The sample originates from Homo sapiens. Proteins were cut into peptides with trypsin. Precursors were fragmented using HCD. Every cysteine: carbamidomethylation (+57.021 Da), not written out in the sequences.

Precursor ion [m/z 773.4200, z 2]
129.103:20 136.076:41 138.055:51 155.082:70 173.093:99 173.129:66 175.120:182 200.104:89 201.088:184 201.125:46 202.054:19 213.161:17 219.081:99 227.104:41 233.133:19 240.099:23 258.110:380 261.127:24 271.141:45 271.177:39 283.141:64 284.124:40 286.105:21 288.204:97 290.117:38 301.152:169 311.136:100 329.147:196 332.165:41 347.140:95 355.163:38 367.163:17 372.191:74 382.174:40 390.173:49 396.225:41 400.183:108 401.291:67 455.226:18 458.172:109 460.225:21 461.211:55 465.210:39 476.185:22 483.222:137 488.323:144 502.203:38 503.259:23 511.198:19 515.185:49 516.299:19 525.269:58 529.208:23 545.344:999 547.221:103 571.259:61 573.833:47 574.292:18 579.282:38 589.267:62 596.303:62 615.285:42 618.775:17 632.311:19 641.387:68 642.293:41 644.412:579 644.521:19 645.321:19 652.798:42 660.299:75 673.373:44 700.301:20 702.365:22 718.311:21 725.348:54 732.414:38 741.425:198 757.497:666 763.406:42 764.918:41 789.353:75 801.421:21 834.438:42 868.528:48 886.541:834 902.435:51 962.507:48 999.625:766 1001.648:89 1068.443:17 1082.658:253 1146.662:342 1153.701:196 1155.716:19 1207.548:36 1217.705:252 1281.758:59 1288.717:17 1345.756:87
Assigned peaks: 173.093: a2, 173.129: SI-CO internal, 175.120: y1, 200.104: GAA internal, 201.088: b2, 201.125: SI internal, 213.161: LV internal, 219.081: AM[Oxidation] internal, 233.133: M[Oxidation]L-CO internal, 240.099: b3-H2O, 258.110: b3, 261.127: M[Oxidation]L internal, 271.177: y2-NH3, 288.204: y2, 290.117: AAM[Oxidation] internal, 301.152: a4, 311.136: b4-H2O, 329.147: b4, 332.165: AM[Oxidation]L internal, 347.140: GAAM[Oxidation] internal, 372.191: a5, 382.174: b5-H2O, 390.173: M[Oxidation]LE internal, 400.183: b5, 401.291: y3, 461.211: AM[Oxidation]LE internal, 483.222: b6-CH4SO, 488.323: y4, 503.259: M[Oxidation]LEL internal, 529.208: b6-H2O, 545.344: y5, 547.221: b6, 573.833: y10^2, 596.303: b7-CH4SO, 632.311: a7, 642.293: b7-H2O, 644.412: y6, 660.299: b7, 725.348: b8-CH4SO, 741.425: prec-CH4SO^2, 757.497: y7, 789.353: b8, 868.528: y8-H2O, 886.541: y8, 902.435: b9, 999.625: y9, 1082.658: y10-CH4SO, 1146.662: y10, 1153.701: y11-CH4SO, 1217.705: y11, 1281.758: y13-CH4SO, 1345.756: y13
Potential peptides:
- AEGAAM[Oxidation]LELVGSILR: 0.90
Modifications: oxidation on M6; Chemical formula: C66H116N18O22S; Monoisotopic mass: 1544.8232 Da; Cleavages seen: 13 of 14; Organism: Homo sapiens; Precursor neutral mass: 1544.825 Da; Residues whose order the peaks leave open: A1-E2